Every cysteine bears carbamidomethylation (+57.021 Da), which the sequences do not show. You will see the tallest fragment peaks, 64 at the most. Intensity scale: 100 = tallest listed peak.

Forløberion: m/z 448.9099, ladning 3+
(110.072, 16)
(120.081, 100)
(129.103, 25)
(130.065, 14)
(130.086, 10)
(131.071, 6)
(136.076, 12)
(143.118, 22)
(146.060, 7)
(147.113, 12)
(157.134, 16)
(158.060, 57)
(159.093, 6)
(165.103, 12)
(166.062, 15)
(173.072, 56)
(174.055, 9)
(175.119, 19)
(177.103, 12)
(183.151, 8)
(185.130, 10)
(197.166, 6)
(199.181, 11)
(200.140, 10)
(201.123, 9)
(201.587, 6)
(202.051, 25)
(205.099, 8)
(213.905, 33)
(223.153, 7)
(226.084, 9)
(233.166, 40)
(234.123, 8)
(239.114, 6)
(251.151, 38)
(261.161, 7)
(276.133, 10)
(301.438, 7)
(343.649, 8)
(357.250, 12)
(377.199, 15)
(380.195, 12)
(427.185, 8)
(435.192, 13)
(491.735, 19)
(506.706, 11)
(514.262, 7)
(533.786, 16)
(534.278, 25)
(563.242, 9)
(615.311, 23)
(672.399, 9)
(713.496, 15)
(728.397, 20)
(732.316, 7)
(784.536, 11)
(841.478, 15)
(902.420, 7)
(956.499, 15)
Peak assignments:
| m/z | ion |
|---|---|
| 147.113 | y1+ +K |
| 377.199 | y3+ +TE |
| 514.262 | y4+ +H |
| 615.311 | y5+ +T |
| 728.397 | y6+ +L |
| 841.478 | y7+ +L |
| 956.499 | y8+ +D |
| 261.161 | b2+ +LF |
| 129.103 | y1-H2O+ |
| 130.086 | y1-NH3+ |
| 533.786 | y9-H2O++ |
| 534.278 | y9-NH3++ |
| 233.166 | a2+ |
| 110.072 | imm(H) |
| 120.081 | imm(F) |
Possible sequences:
  LFQDLLTHTEK (confident)
Modified residues: none; Precursor mass error: -0.5 ppm; Matched intensity: 36%; Bonds covered: 8 of 10; Neutral mass: 1343.708 Da; Order not shown by the fragments: L1-F2, T9-E10

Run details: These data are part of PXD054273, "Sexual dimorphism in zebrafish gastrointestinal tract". The sample under study is from Danio rerio. Label-free proteomics of the zebrafish gastrointestinal tract to identify proteins underlying sexual dimorphism in digestion, absorption and drug metabolism. Experimental condition: material: gastrointestinal tract. The proteins had been digested by trypsin. Acquisition: HCD on Q Exactive HF.